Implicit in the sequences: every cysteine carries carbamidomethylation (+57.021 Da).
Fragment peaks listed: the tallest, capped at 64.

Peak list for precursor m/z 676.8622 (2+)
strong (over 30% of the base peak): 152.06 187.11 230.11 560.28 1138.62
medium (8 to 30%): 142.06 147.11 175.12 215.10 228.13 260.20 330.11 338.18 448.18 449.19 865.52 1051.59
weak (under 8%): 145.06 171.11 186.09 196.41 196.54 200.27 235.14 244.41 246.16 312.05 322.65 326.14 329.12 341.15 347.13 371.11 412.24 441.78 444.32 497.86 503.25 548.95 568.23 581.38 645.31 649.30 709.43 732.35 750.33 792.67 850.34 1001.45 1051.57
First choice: DVSGEGVQHALLK, 0.99
Modified residues: none | Molecular formula: C58H97N17O20 | Monoisotopic mass: 1351.7096 Da | Share of listed intensity explained: 49% | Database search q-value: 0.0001 | Source protein: ATP-dependent Clp protease ATP-binding subunit clpX-like, mitochondrial (CELE_D2030.2, P90788) | Protein positions: 347-359 | Protein's organism: Caenorhabditis elegans | Neutral mass: 1351.710 Da | Order not fixed by the main ion series: D1-V2, G4-E5, G6-V7, A10-L11
Labelled peaks: 145.06 [internal-SG] | 147.11 [y1] | 187.11 [a2] | 215.10 [b2] | 228.13 [internal-VQ] | 260.20 [y2] | 341.15 [b4-H2O] | 444.32 [y4] | 581.38 [y5] | 709.43 [y6] | 865.52 [y8] | 1051.59 [y10] | 1138.62 [y11]

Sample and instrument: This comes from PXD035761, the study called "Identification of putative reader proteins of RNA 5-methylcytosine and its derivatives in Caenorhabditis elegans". The material is from Caenorhabditis elegans. Recorded for this sample: material: whole worm lysate, RNA bait pulldown; time: gravid adult; medium: NGM plates with E. coli HB101. Digestion: trypsin. For these measurements the instrument was Q Exactive. Peaks come from MaxQuant's processed lists, in which most multiply charged fragments are given as 1+.